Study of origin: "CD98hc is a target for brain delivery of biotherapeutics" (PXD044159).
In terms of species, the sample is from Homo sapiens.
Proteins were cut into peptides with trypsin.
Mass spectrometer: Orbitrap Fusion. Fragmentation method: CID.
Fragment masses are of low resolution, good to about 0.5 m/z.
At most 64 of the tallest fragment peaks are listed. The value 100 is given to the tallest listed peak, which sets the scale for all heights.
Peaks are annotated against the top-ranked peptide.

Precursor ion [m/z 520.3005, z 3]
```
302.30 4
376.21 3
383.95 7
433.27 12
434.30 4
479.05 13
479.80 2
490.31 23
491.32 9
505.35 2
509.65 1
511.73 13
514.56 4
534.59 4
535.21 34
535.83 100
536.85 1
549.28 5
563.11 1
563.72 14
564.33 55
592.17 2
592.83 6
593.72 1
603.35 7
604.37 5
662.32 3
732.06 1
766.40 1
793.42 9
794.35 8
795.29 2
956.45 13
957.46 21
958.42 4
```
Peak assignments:
| m/z | ion |
|---|---|
| 376.21 | y1 |
| 433.27 | y2 |
| 490.31 | y3 |
| 603.35 | y4 |
| 302.30 | y4++ |
| 766.40 | y5 |
| 383.95 | y5++ |
| 549.28 | b3 |
| 662.32 | b4 |
| 793.42 | b5 |
| 956.45 | b6 |
| 479.05 | b6++ |
| 535.21 | b7++ |
| 563.72 | b8++ or y8++ |
| 514.56 | p-H2O+++ |
| 491.32 | y3 isotope |
Candidate: (+229.16)-GFDLMYIGGK(+229.16), 90%
Modified residues: a TMT 6/10/11-plex tag on the N-terminus and a TMT 6/10/11-plex tag on K10
Backbone bonds with an ion: 7 of 9
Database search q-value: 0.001
Source protein: Nephronectin (NPNT, Q6UXI9)
Residues: 200-209
Organism: Homo sapiens
Precursor neutral mass: 1557.880 Da